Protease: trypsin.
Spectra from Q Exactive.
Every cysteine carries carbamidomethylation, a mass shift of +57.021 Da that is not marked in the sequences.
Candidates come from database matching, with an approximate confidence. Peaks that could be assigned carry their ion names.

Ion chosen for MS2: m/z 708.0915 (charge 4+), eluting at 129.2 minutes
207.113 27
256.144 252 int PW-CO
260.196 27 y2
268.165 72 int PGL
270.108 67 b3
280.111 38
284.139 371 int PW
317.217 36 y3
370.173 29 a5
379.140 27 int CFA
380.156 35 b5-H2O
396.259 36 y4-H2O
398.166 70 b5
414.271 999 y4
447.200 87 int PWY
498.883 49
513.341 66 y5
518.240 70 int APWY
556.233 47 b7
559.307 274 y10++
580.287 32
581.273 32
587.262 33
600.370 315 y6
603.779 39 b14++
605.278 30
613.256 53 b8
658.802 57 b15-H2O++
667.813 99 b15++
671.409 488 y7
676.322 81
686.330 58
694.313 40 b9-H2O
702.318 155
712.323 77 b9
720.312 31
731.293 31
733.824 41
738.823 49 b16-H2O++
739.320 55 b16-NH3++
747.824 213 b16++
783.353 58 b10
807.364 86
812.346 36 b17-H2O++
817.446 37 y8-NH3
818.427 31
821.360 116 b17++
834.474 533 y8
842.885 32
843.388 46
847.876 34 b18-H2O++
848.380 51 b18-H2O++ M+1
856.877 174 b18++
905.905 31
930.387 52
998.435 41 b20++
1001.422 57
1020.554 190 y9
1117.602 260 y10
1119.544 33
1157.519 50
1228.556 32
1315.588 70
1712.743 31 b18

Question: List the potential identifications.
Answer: GPN(deam)GASAGVAAQHSQCFAPWYASVPGLK
Confidence: 0.95

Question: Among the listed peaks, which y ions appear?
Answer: y2, y3, y4, y5, y6, y7, y8, y9 and y10.